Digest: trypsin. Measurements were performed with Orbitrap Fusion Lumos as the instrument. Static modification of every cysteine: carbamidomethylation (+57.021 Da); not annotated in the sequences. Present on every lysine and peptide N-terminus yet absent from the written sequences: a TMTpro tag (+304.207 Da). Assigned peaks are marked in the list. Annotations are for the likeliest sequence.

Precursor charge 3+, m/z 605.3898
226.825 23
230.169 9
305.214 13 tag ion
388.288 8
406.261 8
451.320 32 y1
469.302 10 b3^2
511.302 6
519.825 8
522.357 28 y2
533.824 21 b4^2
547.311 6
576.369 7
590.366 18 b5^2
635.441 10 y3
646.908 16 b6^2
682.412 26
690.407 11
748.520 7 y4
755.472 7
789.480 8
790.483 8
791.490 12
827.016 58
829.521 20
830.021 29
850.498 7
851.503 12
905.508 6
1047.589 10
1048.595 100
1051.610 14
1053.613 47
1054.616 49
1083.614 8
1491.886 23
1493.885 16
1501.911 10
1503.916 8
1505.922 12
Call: KAQ(+0.98)ELLAK
Estimated confidence: fairly confident, 95%
Formula: C64[13C]21H147N13[15N]6O22
Intensity explained: 21%
Cleavages seen: 5 of 7
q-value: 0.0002
Protein's organism: Bdellovibrio bacteriovorus
Measured neutral mass: 1813.148 Da
Order not fixed by the main ion series: K1-Q3